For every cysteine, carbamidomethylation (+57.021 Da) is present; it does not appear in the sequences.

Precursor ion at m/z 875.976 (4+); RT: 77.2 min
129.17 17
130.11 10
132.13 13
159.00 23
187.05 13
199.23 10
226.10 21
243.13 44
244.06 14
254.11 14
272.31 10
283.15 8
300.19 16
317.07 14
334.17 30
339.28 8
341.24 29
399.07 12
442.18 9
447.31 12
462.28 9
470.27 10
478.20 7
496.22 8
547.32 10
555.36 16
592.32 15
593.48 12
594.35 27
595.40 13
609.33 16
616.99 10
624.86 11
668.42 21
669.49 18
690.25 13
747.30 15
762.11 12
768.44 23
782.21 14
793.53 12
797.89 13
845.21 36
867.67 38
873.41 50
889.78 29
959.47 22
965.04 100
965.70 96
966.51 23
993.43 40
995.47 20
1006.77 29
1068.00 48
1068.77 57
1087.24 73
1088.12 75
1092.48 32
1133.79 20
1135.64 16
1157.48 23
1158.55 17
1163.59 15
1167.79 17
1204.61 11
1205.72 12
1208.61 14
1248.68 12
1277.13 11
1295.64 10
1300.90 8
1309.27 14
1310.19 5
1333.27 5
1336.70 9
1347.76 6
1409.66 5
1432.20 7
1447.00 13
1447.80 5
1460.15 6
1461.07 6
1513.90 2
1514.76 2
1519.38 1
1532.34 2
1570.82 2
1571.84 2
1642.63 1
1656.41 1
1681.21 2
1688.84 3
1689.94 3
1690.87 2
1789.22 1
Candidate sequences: {"NQGPVIPEPVKSQDPIIPALAKDQGPMLPEPPK": "very likely"}
Theoretical neutral mass: 3499.8749 Da; Intensity explained: 42%; Bonds covered: 14 of 32; Taxon: Mus musculus; Stretches of unproven order: N1-Q2, P7-E8, P9-D14, P15-I17, P18-A21, G25-P29, P31-K33
Marked peaks: {"y1-H2O": 129.17, "b4^2+": 199.23, "b2-NH3 or y2-H2O": 226.10, "b2": 243.13, "b3-NH3": 283.15, "b3": 300.19, "y3": 341.24, "y4": 470.27, "b5-H2O": 478.20, "b5": 496.22, "y10^2+": 547.32, "b6-NH3": 592.32, "b6": 609.33, "y7-H2O": 793.53, "y16^2+": 845.21, "y25^3+": 889.78, "y27^3+": 965.04, "y9": 965.70, "y9 13C": 966.51, "y19^2+": 1006.77, "y30^3+": 1068.00, "y31^3+": 1087.24, "b23^2+": 1204.61, "y11": 1208.61, "y12": 1336.70, "y27^2+": 1447.00, "b30-H2O^2+": 1571.84, "y16": 1688.84, "y16 13C": 1689.94}

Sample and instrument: The sample was sourced from Mus musculus. Sample conditions: strain: Swiss; material: brain synaptic membrane fraction; time: postnatal day 15; extract: immunoprecipitation, on-bead tryptic digest. The proteins were cleaved with trypsin. Instrument used: Orbitrap Fusion Lumos. Fragmentation used: HCD. Fragment masses are of low resolution, good to about 0.5 m/z.